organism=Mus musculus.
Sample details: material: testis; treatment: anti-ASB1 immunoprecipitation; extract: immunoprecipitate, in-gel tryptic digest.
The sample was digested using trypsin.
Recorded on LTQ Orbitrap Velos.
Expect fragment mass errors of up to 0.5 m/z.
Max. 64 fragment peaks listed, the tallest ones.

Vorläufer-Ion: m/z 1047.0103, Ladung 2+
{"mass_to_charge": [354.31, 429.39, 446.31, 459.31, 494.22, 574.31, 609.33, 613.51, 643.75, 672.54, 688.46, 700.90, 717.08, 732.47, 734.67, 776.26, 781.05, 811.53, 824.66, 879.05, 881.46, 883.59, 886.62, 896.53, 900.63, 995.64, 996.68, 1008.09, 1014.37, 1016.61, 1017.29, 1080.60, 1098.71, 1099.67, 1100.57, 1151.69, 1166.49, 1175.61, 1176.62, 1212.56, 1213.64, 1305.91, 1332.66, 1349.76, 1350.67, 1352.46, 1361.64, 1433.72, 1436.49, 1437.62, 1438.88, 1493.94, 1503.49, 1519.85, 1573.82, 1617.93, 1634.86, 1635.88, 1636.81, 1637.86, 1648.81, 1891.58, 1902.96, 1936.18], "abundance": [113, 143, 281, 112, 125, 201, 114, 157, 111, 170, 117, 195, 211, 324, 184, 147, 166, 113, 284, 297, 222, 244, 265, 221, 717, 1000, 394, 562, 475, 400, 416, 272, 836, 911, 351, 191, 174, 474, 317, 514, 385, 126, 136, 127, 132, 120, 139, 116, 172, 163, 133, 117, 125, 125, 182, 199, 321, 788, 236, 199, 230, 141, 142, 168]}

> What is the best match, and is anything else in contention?
GASSRPTSHNPTPAASQPSSR
Match confidence: 99%

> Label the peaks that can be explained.
446.31: y4, 574.31: y5, 732.47: y7, 900.63: y9, 1098.71: y11, 1212.56: y12, 1349.76: y13, 1634.86: y16, 459.31: b5, 881.46: b9, 995.64: b10, 1361.64: b14, 717.08: b15^2, 1519.85: b16, 824.66: b17^2, 429.39: y4-NH3, 883.59: y9-NH3, 1080.60: y11-H2O, 1332.66: y13-NH3, 1617.93: y16-NH3, 1175.61: b12-H2O, 996.68: b10 13C, 1176.62: b12-H2O 13C, 1213.64: y12 13C, 1350.67: y13 13C

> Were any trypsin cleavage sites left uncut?
None present.

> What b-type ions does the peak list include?
b5, b9, b10, b14, b15, b16 and b17.

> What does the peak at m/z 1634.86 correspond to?
m/z 1634.86 is labelled y16, which refers to the last 16 residues (PTSHNPTPAASQPSSR), charge 1+.